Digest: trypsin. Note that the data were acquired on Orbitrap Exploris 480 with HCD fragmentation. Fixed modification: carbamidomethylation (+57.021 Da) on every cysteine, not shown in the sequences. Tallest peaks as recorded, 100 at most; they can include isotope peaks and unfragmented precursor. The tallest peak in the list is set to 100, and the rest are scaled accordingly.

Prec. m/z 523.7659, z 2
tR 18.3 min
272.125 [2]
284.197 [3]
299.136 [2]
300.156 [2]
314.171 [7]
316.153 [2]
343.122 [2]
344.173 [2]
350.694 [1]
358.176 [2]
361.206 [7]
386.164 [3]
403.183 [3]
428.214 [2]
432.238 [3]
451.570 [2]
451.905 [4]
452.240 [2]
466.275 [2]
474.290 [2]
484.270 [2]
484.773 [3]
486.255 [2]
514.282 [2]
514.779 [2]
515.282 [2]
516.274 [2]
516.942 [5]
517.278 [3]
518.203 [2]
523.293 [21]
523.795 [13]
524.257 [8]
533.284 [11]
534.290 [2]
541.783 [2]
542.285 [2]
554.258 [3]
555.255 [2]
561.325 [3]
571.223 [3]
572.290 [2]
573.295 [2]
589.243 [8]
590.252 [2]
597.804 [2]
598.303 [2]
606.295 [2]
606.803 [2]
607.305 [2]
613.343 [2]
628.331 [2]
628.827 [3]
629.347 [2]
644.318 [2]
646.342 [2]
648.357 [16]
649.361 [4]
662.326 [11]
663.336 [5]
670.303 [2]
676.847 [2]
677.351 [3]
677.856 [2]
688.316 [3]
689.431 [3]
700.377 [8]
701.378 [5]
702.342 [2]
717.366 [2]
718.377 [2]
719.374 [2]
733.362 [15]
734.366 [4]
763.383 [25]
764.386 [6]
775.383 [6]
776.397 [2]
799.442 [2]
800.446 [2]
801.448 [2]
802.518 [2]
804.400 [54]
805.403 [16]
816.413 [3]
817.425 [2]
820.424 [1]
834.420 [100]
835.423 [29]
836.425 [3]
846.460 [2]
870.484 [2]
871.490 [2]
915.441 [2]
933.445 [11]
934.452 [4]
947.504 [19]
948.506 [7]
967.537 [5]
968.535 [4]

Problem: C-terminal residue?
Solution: R (arginine).

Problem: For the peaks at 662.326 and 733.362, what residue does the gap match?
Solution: The gap comes to 71.036. The residue that fits is alanine (A), residue mass 71.037.

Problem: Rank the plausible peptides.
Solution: LEAAETAWR
Confidence in the match: 99%

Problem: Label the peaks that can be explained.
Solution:
mz,ion
272.125,int EAA
314.171,b3
344.173,y2-NH3
358.176,y6-H2O++
432.238,y3
533.284,y4
534.290,y4 isotope
644.318,y5-H2O
662.326,y5
733.362,y6
734.366,y6 isotope
804.400,y7
805.403,y7 isotope
915.441,y8-H2O
933.445,y8
934.452,y8 isotope
Probable co-eluting peptide: VLADSSLDVK, charge 2, m/z 523.79; its peaks: b3 284.197, y3 361.206, y4 474.290, b5 486.255, y5 561.325, y6 648.357, y7 763.383, y8 834.420, y9 947.504